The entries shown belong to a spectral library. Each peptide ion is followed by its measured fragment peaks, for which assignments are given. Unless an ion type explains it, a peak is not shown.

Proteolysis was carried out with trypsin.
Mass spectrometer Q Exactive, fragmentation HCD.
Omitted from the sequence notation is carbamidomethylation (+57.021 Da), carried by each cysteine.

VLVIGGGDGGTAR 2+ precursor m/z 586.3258
(86.097,349) = Imm-L/I,
(143.118,66) = internal IG-CO,
(171.112,41) = internal IG,
(175.119,136) = y1,
(185.165,609) = a2,
(213.159,999) = b2,
(230.075,31) = internal GGD,
(270.180,55) = internal VIG,
(312.228,385) = b3,
(430.710,34) = y10++,
(461.245,177) = y5,
(576.269,31) = y6,
(633.298,49) = y7,
(690.315,227) = y8,
(747.337,912) = y9,
(860.420,490) = y10,
(959.489,214) = y11
Probability correct: 99%

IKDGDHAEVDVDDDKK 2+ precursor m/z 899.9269
(129.102,536) = y1-H2O,
(147.113,127) = y1,
(275.207,628) = y2,
(357.213,122) = b3,
(390.235,246) = y3,
(505.263,264) = y4,
(529.261,439) = b5,
(666.320,216) = b6,
(719.356,366) = y6,
(721.823,257) = y13++,
(737.351,167) = b7,
(779.336,391) = y14++,
(826.872,334) = b15++,
(834.382,257) = y7,
(866.400,192) = b8,
(890.921,999) = p-H2O++,
(933.454,151) = y8,
(965.471,225) = b9,
(1062.488,174) = y9,
(1080.490,285) = b10,
(1133.532,232) = y10,
(1179.553,131) = b11,
(1270.583,368) = y11,
(1294.589,241) = b12,
(1409.615,230) = b13,
(1442.631,142) = y13,
(1524.646,452) = b14
Probability correct: 99%